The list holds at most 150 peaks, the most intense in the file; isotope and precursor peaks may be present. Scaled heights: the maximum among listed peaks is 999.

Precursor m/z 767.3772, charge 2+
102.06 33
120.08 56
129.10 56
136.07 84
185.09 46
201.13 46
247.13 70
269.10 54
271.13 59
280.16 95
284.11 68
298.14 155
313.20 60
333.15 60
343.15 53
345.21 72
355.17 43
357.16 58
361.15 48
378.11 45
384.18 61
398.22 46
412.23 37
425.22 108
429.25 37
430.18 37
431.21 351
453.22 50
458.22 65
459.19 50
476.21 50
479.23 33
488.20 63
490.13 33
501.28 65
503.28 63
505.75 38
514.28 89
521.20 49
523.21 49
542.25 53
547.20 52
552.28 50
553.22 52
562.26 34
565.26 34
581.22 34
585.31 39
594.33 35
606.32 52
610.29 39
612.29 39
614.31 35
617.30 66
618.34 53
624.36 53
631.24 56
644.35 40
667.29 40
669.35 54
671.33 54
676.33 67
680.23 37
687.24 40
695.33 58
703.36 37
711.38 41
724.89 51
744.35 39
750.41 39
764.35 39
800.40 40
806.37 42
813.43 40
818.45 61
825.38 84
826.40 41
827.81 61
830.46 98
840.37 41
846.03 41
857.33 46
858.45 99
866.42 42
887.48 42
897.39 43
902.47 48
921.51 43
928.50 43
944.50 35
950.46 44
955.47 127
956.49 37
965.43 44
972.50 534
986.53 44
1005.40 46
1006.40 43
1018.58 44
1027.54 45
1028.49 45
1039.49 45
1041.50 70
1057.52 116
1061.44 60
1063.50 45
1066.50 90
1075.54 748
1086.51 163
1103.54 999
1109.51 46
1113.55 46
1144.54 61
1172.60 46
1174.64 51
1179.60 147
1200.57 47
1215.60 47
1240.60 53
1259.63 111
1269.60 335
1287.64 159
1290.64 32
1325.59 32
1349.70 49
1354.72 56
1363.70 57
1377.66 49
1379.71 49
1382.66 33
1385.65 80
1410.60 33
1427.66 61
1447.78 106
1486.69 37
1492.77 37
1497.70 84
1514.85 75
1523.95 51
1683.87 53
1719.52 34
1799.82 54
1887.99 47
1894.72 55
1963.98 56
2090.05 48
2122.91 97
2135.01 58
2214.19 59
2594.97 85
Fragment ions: 1103.54 = b10 | 1075.54 = a10 | 972.50 = b9 | 431.21 = y4 | 1269.60 = b12-H2O | 1086.51 = b10-NH3 | 1287.64 = b12 | 298.14 = internal-PAE | 1179.60 = y10 | 955.47 = b9-NH3 | 1259.63 = a12 | 858.45 = b8 | 830.46 = a8 | 1066.50 = y9 | 247.13 = y2 | 120.08 = imm(F) | 624.36 = b6 | 606.32 = b6-H2O | 552.28 = b10^2+ | 1200.57 = b11 | 1172.60 = a11 | 711.38 = b7 | 430.18 = internal-NMPS | 944.50 = a9 | 562.26 = y5 | 102.06 = imm(E) | 1290.64 = y11-H2O
Rank 1: GPAELRSFNMPSLD (prob. 99%)
Modifications: none; Molecular formula: C66H104N18O22S; Calculated monoisotopic mass: 1532.7293 Da; Share of listed intensity explained: 42%; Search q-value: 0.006; Precursor neutral mass: 1532.740 Da; Order taken from the database: G1-E4, L13-D14

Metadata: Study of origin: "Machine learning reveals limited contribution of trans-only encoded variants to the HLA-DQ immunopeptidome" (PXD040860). Sample from Homo sapiens. The sample: run type: fraction series; material: HLA-homozygous B lymphoblastoid cells; medium: RPMI with 15% fetal bovine serum and sodium pyruvate; extract: HLA-DQ-bound peptides (SPVL3 antibody affinity eluate); fraction: RP-HPLC fraction 22. Digestion: none; peptides measured without protease treatment. For these measurements the instrument was TripleTOF 5600.